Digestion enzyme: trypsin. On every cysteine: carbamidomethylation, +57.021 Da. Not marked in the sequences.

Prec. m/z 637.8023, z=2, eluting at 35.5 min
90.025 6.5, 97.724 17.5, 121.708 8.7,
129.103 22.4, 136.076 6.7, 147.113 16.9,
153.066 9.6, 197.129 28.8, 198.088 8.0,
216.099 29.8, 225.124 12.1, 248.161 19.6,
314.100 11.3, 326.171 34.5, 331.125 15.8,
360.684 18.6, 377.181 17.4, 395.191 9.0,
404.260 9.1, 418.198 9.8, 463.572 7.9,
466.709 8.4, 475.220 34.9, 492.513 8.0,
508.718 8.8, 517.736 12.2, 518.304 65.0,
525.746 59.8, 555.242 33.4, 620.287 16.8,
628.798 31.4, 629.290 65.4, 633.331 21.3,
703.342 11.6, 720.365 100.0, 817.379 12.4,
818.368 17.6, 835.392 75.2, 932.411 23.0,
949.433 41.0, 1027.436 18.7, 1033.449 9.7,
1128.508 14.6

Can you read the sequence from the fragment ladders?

For precursor m/z 637.8023 and charge 2+: neutral mass 1273.590 Da.

y ladder as read from the C-terminus, with water plus a proton (19.018) as the base:
y1 147.113: +128.095 = K
y2 248.161: +101.048 = T
y3 404.260: +156.099 = R
y4 518.304: +114.044 = N
y5 633.331: +115.027 = D
y6 720.365: +87.034 = S
y7 835.392: +115.027 = D
y8 949.433: +114.041 = N
From the last y ion to the whole peptide (MH+): 325.16 = an unresolved gap

b series, N-terminal residue first, counted from a proton (1.007):
b ion 225.124: +224.117 = an unresolved gap
b ion 326.171: +101.047 = T
b ion 555.242: +229.071 = maybe D + N; order not shown
b ion 1027.436: +472.194 = an unresolved gap
From the last b ion to the whole peptide (MH+, less water): 229.15 = maybe K + T; order not shown

Partial sequence: [224.117 Da]TNDSDNRTK.

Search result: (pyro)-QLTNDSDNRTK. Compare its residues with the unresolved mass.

224.117: (pyro)-QL, 224.116 by calculation
The peptide's calculated mass is 1273.590 Da.

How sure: secure
Ions assigned: 147.113 y1; 248.161 y2; 404.260 y3; 518.304 y4; 633.331 y5; 720.365 y6; 360.684 y6^2; 835.392 y7; 418.198 y7^2; 949.433 y8; 475.220 y8^2; 525.746 y9^2; 225.124 b2; 326.171 b3; 555.242 b5; 1027.436 b9; 129.103 y1-H2O; 703.342 y6-NH3; 817.379 y7-H2O; 818.368 y7-NH3; 932.411 y8-NH3; 466.709 y8-NH3^2; 1033.449 y9-NH3; 197.129 a2; 628.798 precursor-H2O^2; 629.290 precursor-NH3^2; 198.088 TN-H2O internal; 216.099 TN internal; 331.125 TND internal